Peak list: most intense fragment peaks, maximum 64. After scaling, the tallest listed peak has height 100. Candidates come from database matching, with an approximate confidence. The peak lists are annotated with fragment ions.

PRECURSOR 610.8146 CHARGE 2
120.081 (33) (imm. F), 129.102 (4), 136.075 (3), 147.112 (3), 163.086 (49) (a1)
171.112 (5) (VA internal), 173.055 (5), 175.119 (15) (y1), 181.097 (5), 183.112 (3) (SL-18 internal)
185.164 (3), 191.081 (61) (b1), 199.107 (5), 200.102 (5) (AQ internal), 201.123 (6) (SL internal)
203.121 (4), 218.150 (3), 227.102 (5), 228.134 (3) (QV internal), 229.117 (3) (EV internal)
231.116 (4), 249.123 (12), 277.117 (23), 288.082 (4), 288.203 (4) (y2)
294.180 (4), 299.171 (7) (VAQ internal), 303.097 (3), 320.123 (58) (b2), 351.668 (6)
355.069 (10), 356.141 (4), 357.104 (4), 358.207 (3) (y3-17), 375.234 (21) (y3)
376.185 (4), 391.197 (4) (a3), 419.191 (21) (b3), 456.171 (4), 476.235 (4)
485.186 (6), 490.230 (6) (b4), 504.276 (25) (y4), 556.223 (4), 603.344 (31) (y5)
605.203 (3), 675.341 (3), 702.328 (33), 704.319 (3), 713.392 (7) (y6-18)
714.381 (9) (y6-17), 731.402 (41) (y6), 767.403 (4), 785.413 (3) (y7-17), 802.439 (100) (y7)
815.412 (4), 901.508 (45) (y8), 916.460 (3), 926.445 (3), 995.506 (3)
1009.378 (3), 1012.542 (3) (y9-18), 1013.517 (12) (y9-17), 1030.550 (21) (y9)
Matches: {"[+43.0058]-FEVAQVESLR": "99%"}
Error: -4.1 ppm
From protein: Nucleoprotein TPR (TPR, P12270)
Protein positions: 1214-1223
Neutral mass: 1219.615 Da
Residues whose order the peaks leave open: none

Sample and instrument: Source species: Homo sapiens. Digestion of the proteins employed trypsin. Fragmentation technique: HCD.